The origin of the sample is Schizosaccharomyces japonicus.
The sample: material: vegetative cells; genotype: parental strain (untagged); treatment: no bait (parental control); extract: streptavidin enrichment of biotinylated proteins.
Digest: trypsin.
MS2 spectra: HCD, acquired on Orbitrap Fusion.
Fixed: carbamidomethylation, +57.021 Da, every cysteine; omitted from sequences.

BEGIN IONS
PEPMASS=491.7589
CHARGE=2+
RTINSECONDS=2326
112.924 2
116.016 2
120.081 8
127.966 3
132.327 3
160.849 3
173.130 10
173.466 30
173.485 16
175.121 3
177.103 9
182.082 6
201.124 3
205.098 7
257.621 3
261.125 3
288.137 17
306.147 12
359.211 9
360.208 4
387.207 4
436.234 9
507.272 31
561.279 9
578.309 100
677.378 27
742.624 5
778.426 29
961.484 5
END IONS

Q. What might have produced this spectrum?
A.
- GFTVAAFNR 0.99

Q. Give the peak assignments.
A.
mz,ion
578.309,y5
507.272,y4
778.426,y7
677.378,y6
288.137,b3-H2O
306.147,b3
173.130,int TV-CO
177.103,a2
436.234,y3
561.279,y5-NH3
120.081,imm F
205.098,b2
387.207,b4-H2O
201.124,int TV
175.121,y1

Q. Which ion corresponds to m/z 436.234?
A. At m/z 436.234 the ion is y3, which denotes the last 3 residues (FNR), charge 1+.

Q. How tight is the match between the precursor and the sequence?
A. The error is 0.0 ppm, given a calculated m/z of 491.7589.